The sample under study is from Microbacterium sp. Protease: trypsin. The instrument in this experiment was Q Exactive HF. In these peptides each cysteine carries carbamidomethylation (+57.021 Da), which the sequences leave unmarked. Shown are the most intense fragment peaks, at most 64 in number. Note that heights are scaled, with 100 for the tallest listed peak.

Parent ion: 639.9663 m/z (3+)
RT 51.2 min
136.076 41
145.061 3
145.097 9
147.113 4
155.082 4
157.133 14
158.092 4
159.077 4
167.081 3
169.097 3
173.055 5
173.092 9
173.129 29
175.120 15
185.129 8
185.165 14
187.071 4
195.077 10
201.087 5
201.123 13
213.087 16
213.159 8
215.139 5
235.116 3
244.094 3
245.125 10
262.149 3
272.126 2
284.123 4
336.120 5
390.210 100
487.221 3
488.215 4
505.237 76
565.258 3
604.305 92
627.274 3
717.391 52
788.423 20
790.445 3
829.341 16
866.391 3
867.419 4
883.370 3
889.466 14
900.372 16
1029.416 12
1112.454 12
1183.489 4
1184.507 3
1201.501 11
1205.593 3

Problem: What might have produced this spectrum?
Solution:
- DGYKYSDAETAIVDGASR (prob. 0.99)

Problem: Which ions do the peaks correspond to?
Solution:
- 390.210: y(4)
- 604.305: y(6)
- 505.237: y(5)
- 717.391: y(7)
- 136.076: imm(Y)
- 788.423: y(8)
- 829.341: b(7)
- 900.372: b(8)
- 175.120: y(1)
- 889.466: y(9)
- 157.133: int. AI-CO
- 185.165: int. IV-CO
- 1112.454: b(10)-H2O
- 1029.416: b(9)
- 1201.501: b(11)
- 245.125: y(2)-NH3
- 173.092: int. TA
- 145.097: int. TA-CO
- 185.129: int. AI
- 213.159: int. IV
- 173.055: b(2)
- 201.087: int. AE
- 336.120: b(3)
- 1183.489: b(11)-H2O
- 488.215: y(5)-NH3
- 158.092: y(1)-NH3
- 187.071: int. DA
- 155.082: int. TA-H2O
- 159.077: int. AS
- 145.061: a(2)
- 262.149: y(2)
- 627.274: b(5)
- 487.221: y(5)-H2O
- 244.094: int. DGA
- 272.126: int. VDG